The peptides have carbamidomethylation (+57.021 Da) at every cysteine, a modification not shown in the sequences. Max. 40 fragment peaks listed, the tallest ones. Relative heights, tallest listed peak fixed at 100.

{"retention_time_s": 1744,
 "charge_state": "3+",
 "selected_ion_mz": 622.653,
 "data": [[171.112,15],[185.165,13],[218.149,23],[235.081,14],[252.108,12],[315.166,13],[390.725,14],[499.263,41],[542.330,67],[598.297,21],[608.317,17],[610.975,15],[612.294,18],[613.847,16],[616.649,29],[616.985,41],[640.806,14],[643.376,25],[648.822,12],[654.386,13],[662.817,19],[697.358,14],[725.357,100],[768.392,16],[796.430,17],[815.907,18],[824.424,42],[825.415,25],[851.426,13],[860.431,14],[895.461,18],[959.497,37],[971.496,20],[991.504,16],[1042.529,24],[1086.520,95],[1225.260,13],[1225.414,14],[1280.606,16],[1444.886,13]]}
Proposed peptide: RVNEPEVFDHTPINAK
Confidence: firm, 99%
Close rivals: n/a
PTMs: none
Molecular formula: C82H128N24O26
Theoretical neutral mass: 1864.9432 Da
Share of listed intensity explained: 68%
Bonds covered: 9 of 15
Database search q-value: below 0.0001
From protein: histidine kinase (Fjoh_1621, A5FJG3)
Position in protein: 161-176
Observed mass: 1864.937 Da
Residues the ladder does not order: R1-E4, P5-E6, P12-N14
Labelled peaks: 218.149 y(2) | 315.166 y(3)-NH3 | 390.725 y(7)^2 | 499.263 b(4) | 542.330 y(5) | 612.294 b(10)^2 | 616.649 precursor-H2O^3 | 616.985 precursor-NH3^3 | 643.376 y(6) | 662.817 b(11)^2 | 697.358 a(6) | 725.357 b(6) | 796.430 a(7) | 815.907 b(14)-H2O^2 | 824.424 b(7) | 851.426 b(15)-H2O^2 | 860.431 b(15)^2 | 895.461 y(8) | 971.496 b(8) | 1042.529 y(9) | 1086.520 b(9)

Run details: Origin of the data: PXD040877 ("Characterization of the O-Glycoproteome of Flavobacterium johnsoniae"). The specimen is from Flavobacterium johnsoniae UW101. Experimental condition: strain: UW101; extract: SDS-PAGE gel bands, trypsin digest. Digested with trypsin. Data were collected on Orbitrap Fusion Lumos.